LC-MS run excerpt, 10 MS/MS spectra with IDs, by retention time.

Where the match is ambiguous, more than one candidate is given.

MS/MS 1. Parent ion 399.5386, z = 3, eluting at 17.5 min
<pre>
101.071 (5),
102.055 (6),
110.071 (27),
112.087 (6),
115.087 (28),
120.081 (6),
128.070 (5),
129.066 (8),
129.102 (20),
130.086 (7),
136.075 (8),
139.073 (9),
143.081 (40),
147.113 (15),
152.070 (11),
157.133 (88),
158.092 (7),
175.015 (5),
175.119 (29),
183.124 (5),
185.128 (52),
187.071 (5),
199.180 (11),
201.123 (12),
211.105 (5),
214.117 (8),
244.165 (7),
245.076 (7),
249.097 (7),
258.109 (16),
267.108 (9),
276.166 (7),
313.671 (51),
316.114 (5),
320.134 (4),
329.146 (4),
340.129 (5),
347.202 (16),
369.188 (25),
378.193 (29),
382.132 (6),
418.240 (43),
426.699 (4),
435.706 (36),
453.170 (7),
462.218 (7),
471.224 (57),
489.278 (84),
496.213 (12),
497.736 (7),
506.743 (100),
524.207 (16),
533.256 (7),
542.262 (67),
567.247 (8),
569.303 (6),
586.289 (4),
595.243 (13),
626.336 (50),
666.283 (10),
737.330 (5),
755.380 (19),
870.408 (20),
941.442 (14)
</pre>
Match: LAAADEHAAATR - very high
Observed mass: 1195.594 Da; Residues whose order the peaks leave open: none
Assigned peaks: 102.055 -> imm(E), 110.071 -> imm(H), 112.087 -> imm(R-NH3), 115.087 -> int(AA-CO), 143.081 -> int(AA), 157.133 -> a2, 158.092 -> y1-NH3, 175.119 -> y1, 185.128 -> b2, 187.071 -> int(AD), 214.117 -> int(AAA), 245.076 -> int(DE), 249.097 -> int(EH-H2O), 258.109 -> int(AAD), 267.108 -> int(EH), 276.166 -> y2, 313.671 -> y6(2+), 316.114 -> int(ADE), 329.146 -> int(AAAD), 347.202 -> y3, 369.188 -> y7-H2O(2+), 378.193 -> y7(2+), 382.132 -> int(DEH), 418.240 -> y4, 426.699 -> y8-H2O(2+), 435.706 -> y8(2+), 453.170 -> int(ADEH), 462.218 -> y9-H2O(2+), 471.224 -> y9(2+), 489.278 -> y5, 497.736 -> y10-H2O(2+), 506.743 -> y10(2+), 533.256 -> y11-H2O(2+), 542.262 -> y11(2+), 626.336 -> y6, 755.380 -> y7, 870.408 -> y8, 941.442 -> y9

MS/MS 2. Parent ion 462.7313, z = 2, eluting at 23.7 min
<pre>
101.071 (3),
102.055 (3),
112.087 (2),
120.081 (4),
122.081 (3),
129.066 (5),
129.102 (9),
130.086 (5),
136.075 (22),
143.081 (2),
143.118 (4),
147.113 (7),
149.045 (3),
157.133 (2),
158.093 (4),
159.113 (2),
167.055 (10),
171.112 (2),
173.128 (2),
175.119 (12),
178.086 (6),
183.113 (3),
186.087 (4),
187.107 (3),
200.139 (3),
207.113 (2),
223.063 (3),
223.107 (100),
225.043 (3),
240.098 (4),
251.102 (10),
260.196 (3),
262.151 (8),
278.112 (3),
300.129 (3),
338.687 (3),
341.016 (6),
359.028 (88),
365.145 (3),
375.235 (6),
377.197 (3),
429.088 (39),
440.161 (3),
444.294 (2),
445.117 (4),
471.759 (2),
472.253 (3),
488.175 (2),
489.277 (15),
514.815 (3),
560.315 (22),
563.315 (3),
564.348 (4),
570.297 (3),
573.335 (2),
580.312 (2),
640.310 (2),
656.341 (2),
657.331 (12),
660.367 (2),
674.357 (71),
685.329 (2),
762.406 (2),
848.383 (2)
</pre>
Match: SYNANLSR - very high
Observed mass: 923.448 Da; Residues whose order the peaks leave open: S1-Y2
Assigned peaks: 112.087 -> imm(R-NH3), 136.075 -> imm(Y), 158.093 -> y1-NH3, 175.119 -> y1, 186.087 -> int(NA), 223.107 -> a2, 251.102 -> b2, 262.151 -> y2, 278.112 -> int(YN), 300.129 -> int(NAN), 365.145 -> b3, 375.235 -> y3, 472.253 -> y4-NH3, 489.277 -> y4, 560.315 -> y5, 656.341 -> y6-H2O, 657.331 -> y6-NH3, 674.357 -> y6

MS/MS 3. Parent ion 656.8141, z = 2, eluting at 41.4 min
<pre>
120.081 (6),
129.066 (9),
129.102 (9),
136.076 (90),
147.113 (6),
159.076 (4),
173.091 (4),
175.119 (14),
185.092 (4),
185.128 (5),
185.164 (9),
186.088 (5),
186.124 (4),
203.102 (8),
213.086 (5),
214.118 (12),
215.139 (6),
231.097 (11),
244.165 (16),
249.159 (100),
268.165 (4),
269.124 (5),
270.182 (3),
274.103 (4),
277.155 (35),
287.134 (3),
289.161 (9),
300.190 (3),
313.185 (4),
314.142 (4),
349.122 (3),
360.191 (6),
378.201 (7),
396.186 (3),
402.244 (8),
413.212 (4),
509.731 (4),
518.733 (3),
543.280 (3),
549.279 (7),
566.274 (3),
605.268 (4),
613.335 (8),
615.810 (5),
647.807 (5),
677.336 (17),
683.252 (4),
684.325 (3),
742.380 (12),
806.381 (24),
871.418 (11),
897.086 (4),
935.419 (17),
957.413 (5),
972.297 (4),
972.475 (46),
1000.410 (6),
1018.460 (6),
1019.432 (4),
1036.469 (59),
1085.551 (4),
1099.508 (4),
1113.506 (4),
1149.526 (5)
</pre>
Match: YLTEEQM[Oxidation]LNR - very high
Observed mass: 1311.614 Da; Residues whose order the peaks leave open: Y1-L2
Assigned peaks: 136.076 -> imm(Y), 175.119 -> y1, 203.102 -> int(TE-CO), 213.086 -> int(TE-H2O), 215.139 -> int(LT), 231.097 -> int(TE), 249.159 -> a2, 277.155 -> b2, 289.161 -> y2, 360.191 -> b3-H2O, 378.201 -> b3, 402.244 -> y3, 509.731 -> y8-H2O(2+), 518.733 -> y8(2+), 549.279 -> y4, 566.274 -> y9-H2O(2+), 613.335 -> y5-CH4SO, 647.807 -> prec-H2O(2+), 677.336 -> y5, 742.380 -> y6-CH4SO, 806.381 -> y6, 871.418 -> y7-CH4SO, 935.419 -> y7, 972.475 -> y8-CH4SO, 1018.460 -> y8-H2O, 1019.432 -> y8-NH3, 1036.469 -> y8, 1085.551 -> y9-CH4SO

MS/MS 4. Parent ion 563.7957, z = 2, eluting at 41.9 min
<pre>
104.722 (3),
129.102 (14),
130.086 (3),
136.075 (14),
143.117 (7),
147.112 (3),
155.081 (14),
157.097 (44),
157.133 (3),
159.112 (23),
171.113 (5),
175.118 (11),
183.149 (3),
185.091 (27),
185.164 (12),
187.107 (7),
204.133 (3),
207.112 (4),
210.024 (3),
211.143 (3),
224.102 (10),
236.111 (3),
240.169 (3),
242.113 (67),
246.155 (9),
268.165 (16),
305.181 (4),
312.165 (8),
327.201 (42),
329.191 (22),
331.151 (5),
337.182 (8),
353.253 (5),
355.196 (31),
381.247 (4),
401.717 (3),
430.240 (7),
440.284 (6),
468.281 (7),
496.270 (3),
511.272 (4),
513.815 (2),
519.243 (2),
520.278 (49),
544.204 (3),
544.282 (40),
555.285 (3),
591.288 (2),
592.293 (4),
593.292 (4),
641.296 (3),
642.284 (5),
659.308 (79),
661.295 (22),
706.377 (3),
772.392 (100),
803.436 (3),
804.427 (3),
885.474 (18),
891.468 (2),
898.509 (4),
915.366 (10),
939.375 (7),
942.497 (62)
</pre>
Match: SPGLIDNTPGR - very high
Observed mass: 1125.577 Da; Residues whose order the peaks leave open: P9-G10
Assigned peaks: 143.117 -> int(GL-CO), 155.081 -> int(PG), 157.097 -> a2, 171.113 -> int(GL), 175.118 -> y1, 185.091 -> b2, 224.102 -> b3-H2O, 242.113 -> b3, 268.165 -> int(PGL), 312.165 -> y3-NH3, 327.201 -> a4, 329.191 -> y3, 337.182 -> b4-H2O, 355.196 -> b4, 381.247 -> int(PGLI), 430.240 -> y4, 440.284 -> a5, 468.281 -> b5, 511.272 -> y10-H2O(2+), 520.278 -> y10(2+), 544.282 -> y5, 555.285 -> prec-NH3(2+), 641.296 -> y6-H2O, 642.284 -> y6-NH3, 659.308 -> y6, 772.392 -> y7, 885.474 -> y8, 942.497 -> y9

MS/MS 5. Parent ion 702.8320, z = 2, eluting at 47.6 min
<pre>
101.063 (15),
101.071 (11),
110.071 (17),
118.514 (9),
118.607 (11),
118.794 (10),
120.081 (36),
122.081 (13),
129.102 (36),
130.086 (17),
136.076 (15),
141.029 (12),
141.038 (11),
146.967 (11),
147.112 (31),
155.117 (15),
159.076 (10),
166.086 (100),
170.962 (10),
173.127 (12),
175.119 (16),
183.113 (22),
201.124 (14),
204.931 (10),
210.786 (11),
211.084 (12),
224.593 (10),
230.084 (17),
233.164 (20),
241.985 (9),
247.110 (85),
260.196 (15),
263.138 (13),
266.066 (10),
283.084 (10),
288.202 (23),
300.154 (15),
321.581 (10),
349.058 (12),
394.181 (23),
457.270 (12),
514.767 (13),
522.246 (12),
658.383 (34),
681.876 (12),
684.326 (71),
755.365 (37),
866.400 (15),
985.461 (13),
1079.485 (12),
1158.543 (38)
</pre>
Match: VM[Oxidation]FQQAPSHLSSG - high
Observed mass: 1403.649 Da; Residues whose order the peaks leave open: V1-M2, P7-G13
Assigned peaks: 101.071 -> imm(Q), 110.071 -> imm(H), 120.081 -> imm(F), 183.113 -> b2-CH4SO, 247.110 -> b2, 394.181 -> b3, 522.246 -> b4, 684.326 -> y7, 755.365 -> y8, 866.400 -> y9-NH3, 1158.543 -> y11

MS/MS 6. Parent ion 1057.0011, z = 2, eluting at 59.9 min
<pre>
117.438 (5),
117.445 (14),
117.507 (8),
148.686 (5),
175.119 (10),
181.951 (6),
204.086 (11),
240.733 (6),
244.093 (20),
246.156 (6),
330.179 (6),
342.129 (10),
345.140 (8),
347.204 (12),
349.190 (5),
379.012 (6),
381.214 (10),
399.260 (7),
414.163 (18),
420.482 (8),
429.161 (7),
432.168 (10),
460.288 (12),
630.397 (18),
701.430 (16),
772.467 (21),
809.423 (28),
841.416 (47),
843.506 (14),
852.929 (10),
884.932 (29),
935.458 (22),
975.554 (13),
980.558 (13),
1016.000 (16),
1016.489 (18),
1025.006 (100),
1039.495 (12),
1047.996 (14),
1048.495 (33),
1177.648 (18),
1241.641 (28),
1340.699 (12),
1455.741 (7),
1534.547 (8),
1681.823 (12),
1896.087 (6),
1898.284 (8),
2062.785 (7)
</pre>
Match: NETSPEDVGGM[Oxidation]HAAAGILTAR - very high
Observed mass: 2111.988 Da; Residues whose order the peaks leave open: N1-E2, P5-E6, G9-M11, G16-I17
Assigned peaks: 175.119 -> y1, 244.093 -> b2, 246.156 -> y2, 330.179 -> y3-NH3, 342.129 -> int(PED), 345.140 -> b3, 347.204 -> y3, 399.260 -> int(ILTA), 414.163 -> b4-H2O, 429.161 -> int(SPED), 432.168 -> b4, 460.288 -> y4, 630.397 -> y6, 701.430 -> y7, 772.467 -> y8, 809.423 -> y17-CH4SO(2+), 841.416 -> y17(2+), 843.506 -> y9, 884.932 -> y18(2+), 935.458 -> y19(2+), 980.558 -> y10, 1025.006 -> prec-CH4SO(2+), 1047.996 -> prec-H2O(2+), 1048.495 -> prec-NH3(2+), 1177.648 -> y13-CH4SO, 1241.641 -> y13, 1340.699 -> y14, 1455.741 -> y15, 1681.823 -> y17

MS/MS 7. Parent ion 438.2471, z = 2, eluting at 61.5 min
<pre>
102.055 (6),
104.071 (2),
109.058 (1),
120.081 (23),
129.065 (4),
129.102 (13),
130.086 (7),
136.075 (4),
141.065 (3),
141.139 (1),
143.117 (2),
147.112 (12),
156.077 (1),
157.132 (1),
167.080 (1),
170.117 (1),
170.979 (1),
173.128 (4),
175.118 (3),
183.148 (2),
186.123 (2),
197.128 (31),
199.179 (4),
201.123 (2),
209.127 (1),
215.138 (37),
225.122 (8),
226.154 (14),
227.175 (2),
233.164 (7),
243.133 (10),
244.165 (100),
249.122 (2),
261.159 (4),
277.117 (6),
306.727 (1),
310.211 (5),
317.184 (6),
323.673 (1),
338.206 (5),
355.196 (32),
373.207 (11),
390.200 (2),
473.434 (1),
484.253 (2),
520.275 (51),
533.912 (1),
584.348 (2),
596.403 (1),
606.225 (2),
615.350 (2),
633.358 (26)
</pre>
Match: ELIFEPK - very high
Observed mass: 874.480 Da; Residues whose order the peaks leave open: E1-L2
Assigned peaks: 102.055 -> a1, 120.081 -> imm(F), 129.102 -> y1-H2O, 130.086 -> y1-NH3, 147.112 -> y1, 199.179 -> int(LI-CO), 215.138 -> a2, 225.122 -> b2-H2O, 226.154 -> y2-H2O, 227.175 -> int(LI), 233.164 -> int(IF-CO), 243.133 -> b2, 244.165 -> y2, 249.122 -> int(FE-CO), 261.159 -> int(IF), 277.117 -> int(FE), 317.184 -> y5(2+), 338.206 -> b3-H2O, 355.196 -> y3-H2O, 373.207 -> y3, 390.200 -> int(IFE), 520.275 -> y4, 615.350 -> y5-H2O, 633.358 -> y5

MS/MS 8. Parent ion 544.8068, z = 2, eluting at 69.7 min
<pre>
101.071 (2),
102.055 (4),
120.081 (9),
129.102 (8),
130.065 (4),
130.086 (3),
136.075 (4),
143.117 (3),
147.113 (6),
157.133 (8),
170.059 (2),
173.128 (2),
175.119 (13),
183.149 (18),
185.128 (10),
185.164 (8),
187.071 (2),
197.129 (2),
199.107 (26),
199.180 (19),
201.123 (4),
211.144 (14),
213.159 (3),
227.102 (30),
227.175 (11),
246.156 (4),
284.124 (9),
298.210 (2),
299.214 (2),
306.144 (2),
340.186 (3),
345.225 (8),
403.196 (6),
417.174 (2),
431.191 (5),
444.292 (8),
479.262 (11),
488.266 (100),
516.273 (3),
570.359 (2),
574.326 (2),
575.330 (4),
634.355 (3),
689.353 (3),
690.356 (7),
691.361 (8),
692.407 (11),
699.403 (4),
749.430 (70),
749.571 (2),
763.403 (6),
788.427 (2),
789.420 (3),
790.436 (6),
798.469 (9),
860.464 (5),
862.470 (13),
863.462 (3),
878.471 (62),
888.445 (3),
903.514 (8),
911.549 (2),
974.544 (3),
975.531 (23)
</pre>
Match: LPEGFTVVAR - very high
Observed mass: 1087.599 Da; Residues whose order the peaks leave open: F5-T6
Assigned peaks: 102.055 -> imm(E), 120.081 -> imm(F), 173.128 -> int(TV-CO), 175.119 -> y1, 183.149 -> a2, 187.071 -> int(EG), 199.107 -> int(PE-CO), 201.123 -> int(TV), 211.144 -> b2, 227.102 -> int(PE), 246.156 -> y2, 284.124 -> int(PEG), 306.144 -> int(GFT), 340.186 -> b3, 345.225 -> y3, 431.191 -> int(PEGF), 444.292 -> y4, 479.262 -> y9-H2O(2+), 488.266 -> y9(2+), 692.407 -> y6, 749.430 -> y7, 860.464 -> y8-H2O, 878.471 -> y8, 975.531 -> y9
Likely interfering peptide: LALVDANLTR [z=2] - 185.128 -> b2, 298.210 -> b3, 574.326 -> y5, 689.353 -> y6, 788.427 -> y7

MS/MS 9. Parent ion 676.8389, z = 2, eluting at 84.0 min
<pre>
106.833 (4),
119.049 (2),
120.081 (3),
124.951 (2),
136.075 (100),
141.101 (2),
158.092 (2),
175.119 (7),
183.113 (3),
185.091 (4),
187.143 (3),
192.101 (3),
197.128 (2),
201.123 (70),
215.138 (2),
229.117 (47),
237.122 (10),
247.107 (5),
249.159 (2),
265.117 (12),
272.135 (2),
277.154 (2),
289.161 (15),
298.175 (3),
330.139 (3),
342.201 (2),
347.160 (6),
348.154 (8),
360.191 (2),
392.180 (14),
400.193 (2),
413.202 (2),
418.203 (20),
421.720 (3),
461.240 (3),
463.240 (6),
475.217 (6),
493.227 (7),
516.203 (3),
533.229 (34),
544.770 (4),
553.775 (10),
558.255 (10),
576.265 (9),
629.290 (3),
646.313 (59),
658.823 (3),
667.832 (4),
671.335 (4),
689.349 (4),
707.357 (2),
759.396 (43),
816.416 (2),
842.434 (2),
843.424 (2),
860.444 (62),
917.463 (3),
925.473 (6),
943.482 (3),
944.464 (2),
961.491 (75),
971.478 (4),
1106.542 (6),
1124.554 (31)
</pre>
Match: DLYTTLLDENR - very high
Observed mass: 1351.663 Da; Residues whose order the peaks leave open: D1-L2
Assigned peaks: 136.075 -> imm(Y), 158.092 -> y1-NH3, 175.119 -> y1, 187.143 -> int(TL-CO), 197.128 -> int(TL-H2O), 201.123 -> a2, 215.138 -> int(TL), 229.117 -> b2, 237.122 -> int(YT-CO), 247.107 -> int(YT-H2O), 249.159 -> int(LY-CO), 265.117 -> int(YT), 272.135 -> y2-NH3, 277.154 -> int(LY), 289.161 -> y2, 342.201 -> int(LLD), 392.180 -> b3, 400.193 -> y3-H2O, 418.203 -> y3, 421.720 -> y7-H2O(2+), 475.217 -> b4-H2O, 493.227 -> b4, 516.203 -> y4-NH3, 533.229 -> y4, 553.775 -> y9-H2O(2+), 576.265 -> b5-H2O, 629.290 -> y5-NH3, 646.313 -> y5, 667.832 -> prec-H2O(2+), 689.349 -> b6-H2O, 707.357 -> b6, 759.396 -> y6, 842.434 -> y7-H2O, 843.424 -> y7-NH3, 860.444 -> y7, 917.463 -> b8-H2O, 943.482 -> y8-H2O, 944.464 -> y8-NH3, 961.491 -> y8, 1106.542 -> y9-H2O, 1124.554 -> y9

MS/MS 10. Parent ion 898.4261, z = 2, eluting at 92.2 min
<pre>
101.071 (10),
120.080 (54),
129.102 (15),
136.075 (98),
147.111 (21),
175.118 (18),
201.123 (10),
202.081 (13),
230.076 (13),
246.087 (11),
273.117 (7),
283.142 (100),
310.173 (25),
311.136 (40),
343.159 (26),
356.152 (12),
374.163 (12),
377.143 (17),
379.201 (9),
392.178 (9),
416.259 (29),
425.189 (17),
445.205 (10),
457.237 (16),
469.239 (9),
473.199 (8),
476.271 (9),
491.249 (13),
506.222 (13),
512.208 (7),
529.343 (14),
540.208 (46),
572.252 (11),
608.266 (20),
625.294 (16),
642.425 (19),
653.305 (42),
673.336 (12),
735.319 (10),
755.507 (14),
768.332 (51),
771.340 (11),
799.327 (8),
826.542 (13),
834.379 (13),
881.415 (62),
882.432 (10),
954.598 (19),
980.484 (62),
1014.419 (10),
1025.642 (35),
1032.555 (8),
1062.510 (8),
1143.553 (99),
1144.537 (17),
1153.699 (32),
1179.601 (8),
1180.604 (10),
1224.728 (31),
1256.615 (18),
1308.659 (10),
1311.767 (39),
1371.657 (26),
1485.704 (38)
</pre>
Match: YFNDLYVLDLDDYK - very high
Observed mass: 1794.838 Da; Residues whose order the peaks leave open: Y1-F2
Assigned peaks: 120.080 -> imm(F), 129.102 -> y1-H2O, 136.075 -> imm(Y), 147.111 -> y1, 202.081 -> int(ND-CO), 230.076 -> int(ND), 283.142 -> a2, 310.173 -> y2, 311.136 -> b2, 343.159 -> int(NDL), 377.143 -> int(FND), 392.178 -> int(DLY), 425.189 -> b3, 491.249 -> int(DLYV), 506.222 -> int(NDLY), 512.208 -> a4, 540.208 -> b4, 625.294 -> a5, 653.305 -> b5, 768.332 -> y6, 799.327 -> b6-NH3, 881.415 -> y7, 980.484 -> y8, 1143.553 -> b9, 1256.615 -> b10, 1371.657 -> b11, 1485.704 -> y12
Likely interfering peptide: AEGGGLSAQAQAILLGIAR [z=2] - 175.118 -> y1, 416.259 -> y4, 529.343 -> y5, 642.425 -> y6, 755.507 -> y7, 826.542 -> y8, 1025.642 -> y10, 1153.699 -> y11, 1311.767 -> y13

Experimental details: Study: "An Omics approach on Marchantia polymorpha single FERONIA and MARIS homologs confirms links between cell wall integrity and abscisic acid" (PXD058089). The sample material stems from Marchantia polymorpha. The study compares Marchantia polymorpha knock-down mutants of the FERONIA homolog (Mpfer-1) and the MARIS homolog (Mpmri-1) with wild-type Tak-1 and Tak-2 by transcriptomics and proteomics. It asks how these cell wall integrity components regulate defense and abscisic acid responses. Sample details: run type: fraction series; material: thallus with rhizoids; pooled conditions: Tak-1, Tak-2, Mpfer-1, Mpmri-1; extract: strong cation exchange fractionation; fraction: SCX fraction 6. Proteins were proteolysed with trypsin. The measurements used Q Exactive Plus as the mass spectrometer and HCD for fragmentation.